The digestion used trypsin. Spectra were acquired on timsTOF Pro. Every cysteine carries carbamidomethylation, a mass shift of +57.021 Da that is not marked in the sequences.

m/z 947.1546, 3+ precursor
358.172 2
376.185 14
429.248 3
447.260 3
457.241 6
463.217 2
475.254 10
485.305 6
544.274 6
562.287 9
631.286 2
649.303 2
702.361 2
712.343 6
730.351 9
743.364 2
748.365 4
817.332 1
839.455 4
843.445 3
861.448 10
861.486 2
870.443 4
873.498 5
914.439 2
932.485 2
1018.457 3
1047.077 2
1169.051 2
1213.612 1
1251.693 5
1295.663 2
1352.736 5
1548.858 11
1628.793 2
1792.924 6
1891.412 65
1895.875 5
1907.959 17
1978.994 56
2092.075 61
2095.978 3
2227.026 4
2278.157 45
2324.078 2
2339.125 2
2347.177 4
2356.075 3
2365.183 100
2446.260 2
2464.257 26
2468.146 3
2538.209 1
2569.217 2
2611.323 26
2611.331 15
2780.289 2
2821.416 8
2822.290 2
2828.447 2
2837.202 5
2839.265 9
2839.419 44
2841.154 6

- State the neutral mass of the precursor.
  The neutral mass is 2838.442 Da, from (m/z − 1.00728) × 3.

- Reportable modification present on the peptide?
  No.

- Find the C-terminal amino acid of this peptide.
  Lysine (K)

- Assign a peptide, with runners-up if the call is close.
  #1 EVFVSWLADDEPVTSKYSTSLPIQK (very strong, 99%)

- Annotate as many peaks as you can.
  2365.183 y21, 2092.075 y19, 1978.994 y18, 2278.157 y20, 2839.419 precursor, 2464.257 y22, 1907.959 y17, 2611.331 y23, 376.185 b3, 1548.858 y14, 475.254 b4, 861.448 b7, 562.287 b5, 730.351 b6-H2O, 1792.924 y16, 457.241 b4-H2O, 544.274 b5-H2O, 485.305 y4, 1352.736 y12, 1251.693 y11, 873.498 y8, 748.365 b6, 839.455 y15^2, 2347.177 y21-H2O, 843.445 b7-H2O, 447.260 a4, 932.485 b8, 358.172 b3-H2O, 2446.260 y22-H2O